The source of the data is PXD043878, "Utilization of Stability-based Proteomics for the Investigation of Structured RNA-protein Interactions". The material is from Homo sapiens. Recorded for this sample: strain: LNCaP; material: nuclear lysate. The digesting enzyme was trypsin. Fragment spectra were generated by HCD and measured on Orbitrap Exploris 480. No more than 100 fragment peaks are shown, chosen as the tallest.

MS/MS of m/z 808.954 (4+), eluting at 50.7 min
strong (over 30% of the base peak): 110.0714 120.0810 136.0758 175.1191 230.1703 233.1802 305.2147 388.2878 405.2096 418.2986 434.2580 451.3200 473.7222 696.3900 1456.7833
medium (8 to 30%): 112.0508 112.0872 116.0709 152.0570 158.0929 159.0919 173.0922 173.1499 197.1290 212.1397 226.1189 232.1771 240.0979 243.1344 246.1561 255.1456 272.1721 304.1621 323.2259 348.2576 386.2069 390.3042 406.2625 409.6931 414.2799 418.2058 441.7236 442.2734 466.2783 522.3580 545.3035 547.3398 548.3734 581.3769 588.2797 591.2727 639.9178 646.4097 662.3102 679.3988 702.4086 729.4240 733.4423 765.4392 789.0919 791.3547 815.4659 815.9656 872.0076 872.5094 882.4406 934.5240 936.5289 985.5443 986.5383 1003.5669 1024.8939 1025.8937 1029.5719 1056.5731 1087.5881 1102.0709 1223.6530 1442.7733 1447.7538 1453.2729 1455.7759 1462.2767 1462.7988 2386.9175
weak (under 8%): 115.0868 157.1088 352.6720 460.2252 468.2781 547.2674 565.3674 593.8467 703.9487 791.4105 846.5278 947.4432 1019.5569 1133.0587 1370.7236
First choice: (tmtpro)-ELVSLK(tmtpro)QEQQAFK(tmtpro)EAADTER (confidence 99%)
Molecular formula: C123[13C]21H237N31[15N]6O45; Intensity explained: 29%; Bonds covered: 15 of 19; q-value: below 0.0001; Protein: Cytoskeleton-associated protein 4 (CKAP4, Q07065); Residues: 327-346; Measured neutral mass: 3231.787 Da; Stretches of unproven order: E8-A11, A16-D17
Fragment annotation: 112.0872: immonium R-17 | 120.0810: immonium F | 157.1088: y1-18 | 158.0929: y1-17 | 175.1191: y1 | 304.1621: y2 | 305.2147: cleaved tag | 405.2096: y3 | 406.2625: a1 | 434.2580: b1 | 547.3398: b2 | 591.2727: y5 | 639.9178: b6(2+) | 646.4097: b3 | 662.3102: y6 | 703.9487: b7(2+) | 733.4423: b4 | 791.3547: y7 | 846.5278: b5 | 1223.6530: y8 | 1370.7236: y9